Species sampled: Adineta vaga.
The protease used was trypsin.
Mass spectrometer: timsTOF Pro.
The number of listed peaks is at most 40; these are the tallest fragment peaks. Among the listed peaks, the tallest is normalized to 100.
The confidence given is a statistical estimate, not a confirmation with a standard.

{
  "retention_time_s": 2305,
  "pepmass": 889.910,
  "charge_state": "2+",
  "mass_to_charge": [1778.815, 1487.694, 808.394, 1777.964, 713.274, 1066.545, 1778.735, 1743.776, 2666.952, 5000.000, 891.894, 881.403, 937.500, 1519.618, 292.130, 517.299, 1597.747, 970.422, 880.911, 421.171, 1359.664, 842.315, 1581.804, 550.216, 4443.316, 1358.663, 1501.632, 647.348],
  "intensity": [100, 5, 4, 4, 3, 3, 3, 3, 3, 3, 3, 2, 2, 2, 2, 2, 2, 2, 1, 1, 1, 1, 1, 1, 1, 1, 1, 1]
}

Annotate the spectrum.
292.130	b2
421.171	b3
517.299	y4
550.216	b4
713.274	b5
808.394	y12++
842.315	b6
880.911	precursor-H2O++
881.403	precursor-NH3++
937.500	y7
970.422	b7
1066.545	y8
1358.663	y10
1359.664	y10 M+1
1487.694	y11
1501.632	b11-H2O
1519.618	b11
1597.747	y12-H2O
1778.815	precursor

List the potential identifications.
YQEEYEKYEQELK
Certainty: 0.99

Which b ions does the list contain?
b2, b3, b4, b5, b6, b7 and b11.

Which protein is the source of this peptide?
L-type lectin-like domain-containing protein (XAT740_LOCUS46240, A0A815ZXV2, Adineta ricciae), residues 276 to 288; it is shared, with other genes numbering 3.